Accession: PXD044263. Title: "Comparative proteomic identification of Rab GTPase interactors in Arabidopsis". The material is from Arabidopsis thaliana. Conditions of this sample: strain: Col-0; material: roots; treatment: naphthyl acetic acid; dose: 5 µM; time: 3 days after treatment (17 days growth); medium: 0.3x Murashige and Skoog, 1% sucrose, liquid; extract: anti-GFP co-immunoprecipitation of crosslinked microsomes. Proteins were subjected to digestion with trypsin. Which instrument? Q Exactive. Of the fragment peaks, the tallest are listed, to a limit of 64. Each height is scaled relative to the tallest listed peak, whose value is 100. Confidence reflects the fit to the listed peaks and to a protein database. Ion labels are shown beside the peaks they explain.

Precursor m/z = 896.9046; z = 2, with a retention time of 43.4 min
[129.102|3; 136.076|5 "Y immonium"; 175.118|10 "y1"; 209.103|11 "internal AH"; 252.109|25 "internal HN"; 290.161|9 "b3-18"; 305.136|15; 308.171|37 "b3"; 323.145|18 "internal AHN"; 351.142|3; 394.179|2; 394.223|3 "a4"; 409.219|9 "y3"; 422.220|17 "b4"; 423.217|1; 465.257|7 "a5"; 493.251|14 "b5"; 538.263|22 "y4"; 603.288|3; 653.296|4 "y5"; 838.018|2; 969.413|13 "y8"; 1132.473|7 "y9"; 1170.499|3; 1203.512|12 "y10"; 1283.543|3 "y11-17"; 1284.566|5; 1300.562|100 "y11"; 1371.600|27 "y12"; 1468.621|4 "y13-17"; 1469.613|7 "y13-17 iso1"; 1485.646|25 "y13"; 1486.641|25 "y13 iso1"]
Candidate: VAHNAPAYAMNDEFSR
Confidence: 0.99
Molecular formula: C77H113N23O25S
Calculated mass: 1791.7999 Da
Precursor error: -2.9 ppm
Explained intensity: 92%
Order not shown by the fragments: V1-H3, A9-N11, F14-S15